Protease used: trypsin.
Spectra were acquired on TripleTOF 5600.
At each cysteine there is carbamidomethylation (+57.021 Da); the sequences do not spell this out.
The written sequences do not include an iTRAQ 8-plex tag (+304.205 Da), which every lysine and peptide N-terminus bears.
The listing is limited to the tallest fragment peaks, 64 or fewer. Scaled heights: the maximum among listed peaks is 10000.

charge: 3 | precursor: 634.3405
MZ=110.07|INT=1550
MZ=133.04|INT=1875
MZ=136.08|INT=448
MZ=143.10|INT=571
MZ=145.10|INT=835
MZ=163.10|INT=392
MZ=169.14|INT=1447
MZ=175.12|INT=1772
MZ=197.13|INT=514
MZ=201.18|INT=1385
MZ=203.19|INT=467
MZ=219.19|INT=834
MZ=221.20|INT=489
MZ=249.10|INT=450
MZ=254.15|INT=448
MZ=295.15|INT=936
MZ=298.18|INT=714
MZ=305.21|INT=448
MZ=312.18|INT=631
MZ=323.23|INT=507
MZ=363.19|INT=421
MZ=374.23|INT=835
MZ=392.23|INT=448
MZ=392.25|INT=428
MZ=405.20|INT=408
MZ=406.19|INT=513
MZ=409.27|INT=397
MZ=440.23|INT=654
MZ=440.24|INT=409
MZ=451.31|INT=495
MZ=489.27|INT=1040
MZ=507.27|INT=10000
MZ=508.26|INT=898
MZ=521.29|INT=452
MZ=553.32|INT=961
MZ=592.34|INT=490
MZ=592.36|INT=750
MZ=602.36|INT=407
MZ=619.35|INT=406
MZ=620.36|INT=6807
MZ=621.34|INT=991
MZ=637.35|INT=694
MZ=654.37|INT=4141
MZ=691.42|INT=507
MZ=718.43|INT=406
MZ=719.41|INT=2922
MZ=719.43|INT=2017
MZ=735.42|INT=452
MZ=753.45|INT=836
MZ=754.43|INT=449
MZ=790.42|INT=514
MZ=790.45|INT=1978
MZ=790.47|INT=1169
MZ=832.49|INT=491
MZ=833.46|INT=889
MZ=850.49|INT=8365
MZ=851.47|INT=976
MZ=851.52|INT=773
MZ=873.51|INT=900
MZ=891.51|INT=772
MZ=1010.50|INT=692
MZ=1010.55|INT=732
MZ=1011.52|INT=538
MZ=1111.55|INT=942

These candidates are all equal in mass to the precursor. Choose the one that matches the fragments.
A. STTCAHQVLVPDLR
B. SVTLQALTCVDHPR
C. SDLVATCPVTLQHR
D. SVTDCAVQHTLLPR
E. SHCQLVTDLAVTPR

C fits best.

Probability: 99%
Ion assignments: b2 at 507.27; y7 at 850.49; b3 at 620.36; y5 at 654.37; b4 at 719.43; immonium C(cam) at 133.04; y1 at 175.12; immonium H at 110.07; int PV-CO at 169.14; b5 at 790.47; b2-H2O at 489.27; y4 at 553.32; y9 at 1111.55; y2-NH3 at 295.15; b6-H2O at 873.51; y7-NH3 at 833.46; y6 at 753.45; b6 at 891.51; a3 at 592.36; int PVT at 298.18; y5-NH3 at 637.35; y8 at 1010.50; y3 at 440.23; y2 at 312.18; int PV at 197.13; y7-H2O at 832.49; y6-H2O at 735.42; b1 at 392.25; b3-H2O at 602.36